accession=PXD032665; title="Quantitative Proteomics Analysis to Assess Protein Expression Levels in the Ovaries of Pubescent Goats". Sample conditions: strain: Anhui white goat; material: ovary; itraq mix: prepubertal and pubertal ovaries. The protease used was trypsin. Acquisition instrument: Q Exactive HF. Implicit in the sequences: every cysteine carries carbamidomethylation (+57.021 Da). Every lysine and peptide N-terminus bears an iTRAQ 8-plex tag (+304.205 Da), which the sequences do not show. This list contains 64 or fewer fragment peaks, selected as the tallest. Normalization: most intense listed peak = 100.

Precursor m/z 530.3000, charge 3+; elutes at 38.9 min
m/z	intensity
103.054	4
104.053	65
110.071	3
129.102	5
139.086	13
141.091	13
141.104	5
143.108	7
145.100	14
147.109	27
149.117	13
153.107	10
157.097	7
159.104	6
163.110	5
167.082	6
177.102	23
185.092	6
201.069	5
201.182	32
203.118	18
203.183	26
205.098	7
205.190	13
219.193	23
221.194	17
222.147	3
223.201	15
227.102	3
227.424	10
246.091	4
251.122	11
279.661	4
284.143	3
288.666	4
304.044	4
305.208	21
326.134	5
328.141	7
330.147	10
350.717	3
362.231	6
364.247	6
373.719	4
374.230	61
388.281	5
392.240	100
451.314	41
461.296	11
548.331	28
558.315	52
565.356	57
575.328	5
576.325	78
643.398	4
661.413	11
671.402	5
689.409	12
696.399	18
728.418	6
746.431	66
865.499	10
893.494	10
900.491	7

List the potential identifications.
SPSIGFMNK - almost certain, 99%

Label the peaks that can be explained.
104.053: M immonium, 157.097: internal-PS-CO, 167.082: internal-PS-H2O, 177.102: internal-GF-CO, 185.092: internal-PS, 205.098: internal-GF, 305.208: whole tag, 364.247: a(1), 392.240: b(1), 451.314: y(1), 461.296: a(2), 548.331: a(3), 558.315: b(3)-H2O, 565.356: y(2), 576.325: b(3), 661.413: a(4), 671.402: b(4)-H2O, 689.409: b(4), 696.399: y(3), 728.418: b(5)-H2O, 746.431: b(5), 865.499: a(6), 893.494: b(6), 900.491: y(5)

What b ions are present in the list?
b1, b3, b4, b5 and b6.

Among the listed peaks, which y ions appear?
y1, y2, y3 and y5.

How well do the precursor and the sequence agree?
Theory gives m/z 530.3041; the error is then -7.7 ppm.